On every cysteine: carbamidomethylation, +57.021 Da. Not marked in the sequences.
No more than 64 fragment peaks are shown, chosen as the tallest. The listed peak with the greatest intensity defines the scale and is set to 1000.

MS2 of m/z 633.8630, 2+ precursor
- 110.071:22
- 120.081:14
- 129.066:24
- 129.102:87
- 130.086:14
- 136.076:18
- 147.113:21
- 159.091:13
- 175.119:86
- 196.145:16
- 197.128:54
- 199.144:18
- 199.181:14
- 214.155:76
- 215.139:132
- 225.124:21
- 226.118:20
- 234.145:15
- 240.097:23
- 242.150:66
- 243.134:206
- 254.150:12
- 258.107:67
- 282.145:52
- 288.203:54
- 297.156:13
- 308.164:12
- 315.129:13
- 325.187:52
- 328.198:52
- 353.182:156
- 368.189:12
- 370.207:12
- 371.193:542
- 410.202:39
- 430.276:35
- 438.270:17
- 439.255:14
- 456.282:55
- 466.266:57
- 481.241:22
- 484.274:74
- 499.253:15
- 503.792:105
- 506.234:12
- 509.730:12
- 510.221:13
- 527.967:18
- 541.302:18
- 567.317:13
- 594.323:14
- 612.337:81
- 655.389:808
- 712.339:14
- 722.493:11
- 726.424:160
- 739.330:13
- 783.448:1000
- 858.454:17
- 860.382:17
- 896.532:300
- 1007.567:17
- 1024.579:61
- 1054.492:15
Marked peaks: 175.119 [y1]; 288.203 [y2]; 430.276 [y4]; 655.389 [y6]; 328.198 [y6^2+]; 726.424 [y7]; 783.448 [y8]; 896.532 [y9]; 1024.579 [y10]; 243.134 [b2]; 371.193 [b3]; 484.274 [b4]; 541.302 [b5]; 612.337 [b6]; 1007.567 [y10-NH3]; 225.124 [b2-H2O]; 353.182 [b3-H2O]; 466.266 [b4-H2O]; 594.323 [b6-H2O]; 215.139 [a2]; 456.282 [a4]; 129.066 [internal-GA]; 214.155 [internal-QI-CO]; 226.118 [internal-PQ]; 240.097 [internal-EQ-H2O]; 242.150 [internal-QI]; 258.107 [internal-EQ]; 297.156 [internal-APQ]; 370.207 [internal-QIGA]
Assignment: LEQIGAPQAALR
Probability correct: 0.99
Alternative assignments: -
Mods: none | Theoretical neutral mass: 1265.7092 Da | Intensity explained: 84% | Protein match: tRNA wybutosine-synthesizing protein 4 (LCMT2, O60294) | Residues: 71-82 | Species: Homo sapiens | Neutral mass: 1265.711 Da | Order not shown by the fragments: L1-E2, P7-Q8

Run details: This sample is of Homo sapiens origin. The method of fragmentation was HCD.